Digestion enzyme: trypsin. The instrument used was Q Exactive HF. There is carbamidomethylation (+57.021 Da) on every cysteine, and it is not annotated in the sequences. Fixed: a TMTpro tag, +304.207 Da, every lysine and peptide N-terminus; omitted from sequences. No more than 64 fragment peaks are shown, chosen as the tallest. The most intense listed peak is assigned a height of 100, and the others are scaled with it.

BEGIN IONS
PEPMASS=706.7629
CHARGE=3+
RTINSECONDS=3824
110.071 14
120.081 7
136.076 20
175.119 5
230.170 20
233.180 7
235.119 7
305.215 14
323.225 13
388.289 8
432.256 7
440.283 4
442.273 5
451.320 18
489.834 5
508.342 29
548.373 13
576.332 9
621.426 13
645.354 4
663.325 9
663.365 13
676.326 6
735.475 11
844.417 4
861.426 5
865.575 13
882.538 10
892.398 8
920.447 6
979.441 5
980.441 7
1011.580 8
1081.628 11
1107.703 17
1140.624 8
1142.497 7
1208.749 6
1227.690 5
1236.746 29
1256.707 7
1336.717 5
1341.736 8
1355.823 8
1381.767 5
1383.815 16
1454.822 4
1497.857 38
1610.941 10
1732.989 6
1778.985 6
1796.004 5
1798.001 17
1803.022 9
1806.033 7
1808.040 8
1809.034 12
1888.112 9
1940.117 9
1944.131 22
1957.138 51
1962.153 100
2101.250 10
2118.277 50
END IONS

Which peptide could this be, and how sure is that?
KQIEEFNLGK - 0.99

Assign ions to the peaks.
120.081 [imm(F)], 305.215 [cleaved tag], 451.320 [y1], 489.834 [b3^2], 508.342 [y2], 621.426 [y3], 735.475 [y4], 865.575 [b2], 882.538 [y5], 1011.580 [y6], 1107.703 [b4], 1140.624 [y7], 1208.749 [a5], 1236.746 [b5], 1355.823 [a6], 1381.767 [y9], 1383.815 [b6], 1497.857 [b7], 1610.941 [b8], 2118.277 [p]

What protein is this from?
Small ribosomal subunit protein uS9m (Mrps9, A6INQ7), residues 76 to 85.

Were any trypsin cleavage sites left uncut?
1, after K1.